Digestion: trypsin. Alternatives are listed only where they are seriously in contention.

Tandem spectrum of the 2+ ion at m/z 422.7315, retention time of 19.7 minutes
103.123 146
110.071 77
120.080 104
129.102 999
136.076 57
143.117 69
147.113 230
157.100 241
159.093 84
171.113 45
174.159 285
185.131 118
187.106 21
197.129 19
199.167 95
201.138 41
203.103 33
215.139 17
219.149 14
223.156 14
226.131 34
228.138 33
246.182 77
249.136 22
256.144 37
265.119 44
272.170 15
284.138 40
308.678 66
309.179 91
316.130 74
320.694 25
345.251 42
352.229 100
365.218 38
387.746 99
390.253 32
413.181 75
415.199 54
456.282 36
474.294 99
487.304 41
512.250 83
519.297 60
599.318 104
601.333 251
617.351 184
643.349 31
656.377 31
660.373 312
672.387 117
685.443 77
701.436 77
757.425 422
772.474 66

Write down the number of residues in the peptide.
Length: 7 residues.

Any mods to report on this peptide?
None to report.

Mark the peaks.
129.102 y1-H2O, 147.113 y1, 159.093 imm. W, 246.182 y2, 345.251 y3, 413.181 internal PWE, 415.199 internal WEV, 456.282 y4-H2O, 474.294 y4, 512.250 internal PWEV, 643.349 y5-NH3, 660.373 y5, 757.425 y6

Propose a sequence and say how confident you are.
SPWEVVK (secure, 99%)

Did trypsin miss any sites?
Zero missed sites.

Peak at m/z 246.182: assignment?
m/z 246.182 represents y2, namely the last 2 residues (VK), charge 1+.